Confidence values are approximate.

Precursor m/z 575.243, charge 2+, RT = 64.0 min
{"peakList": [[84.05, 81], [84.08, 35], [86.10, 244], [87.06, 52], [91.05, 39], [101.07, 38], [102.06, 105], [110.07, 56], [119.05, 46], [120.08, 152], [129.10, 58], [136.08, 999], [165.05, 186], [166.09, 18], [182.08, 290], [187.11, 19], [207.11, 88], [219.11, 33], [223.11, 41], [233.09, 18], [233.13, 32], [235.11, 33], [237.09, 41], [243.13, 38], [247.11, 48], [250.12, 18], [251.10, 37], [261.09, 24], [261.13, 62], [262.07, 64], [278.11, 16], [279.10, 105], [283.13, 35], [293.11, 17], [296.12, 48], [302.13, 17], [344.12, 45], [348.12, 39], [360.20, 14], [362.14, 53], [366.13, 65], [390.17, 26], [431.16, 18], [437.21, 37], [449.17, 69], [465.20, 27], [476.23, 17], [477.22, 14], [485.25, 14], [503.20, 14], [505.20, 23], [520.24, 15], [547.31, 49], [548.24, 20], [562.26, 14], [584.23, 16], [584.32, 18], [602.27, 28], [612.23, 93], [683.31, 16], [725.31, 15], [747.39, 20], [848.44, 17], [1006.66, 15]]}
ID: YSDVM[+15.9949]LENY
Estimated confidence: confident
Theoretical neutral mass: 1148.4696 Da; Bonds covered: 6 of 8; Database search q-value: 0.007
Matched peaks:
84.05: E-H2O immonium
86.10: L/I immonium
87.06: N immonium
102.06: E immonium
136.08: Y immonium
182.08: y1
223.11: a2
233.09: b2-H2O
233.13: int. M[+15.9949]L-CO
243.13: int. LE
247.11: int. VM[+15.9949]
251.10: b2
261.13: int. M[+15.9949]L
278.11: y2-H2O
279.10: y2-NH3
296.12: y2
302.13: int. SDV
348.12: b3-H2O
360.20: int. VM[+15.9949]L
362.14: int. DVM[+15.9949]
366.13: b3
390.17: int. M[+15.9949]LE
437.21: a4
449.17: int. SDVM[+15.9949]
465.20: b4
520.24: y4-H2O
548.24: b5-CH4SO
612.23: b5
Probable second peptide in the scan: SSQTYVFRY [z=2] - y3 485.25, y4 584.32, y5 747.39, y6 848.44

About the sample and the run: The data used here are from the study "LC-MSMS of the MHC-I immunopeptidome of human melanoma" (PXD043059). Origin (species): Homo sapiens. The peptides were analyzed without enzymatic digestion. Mass spectrometer: orbitrap.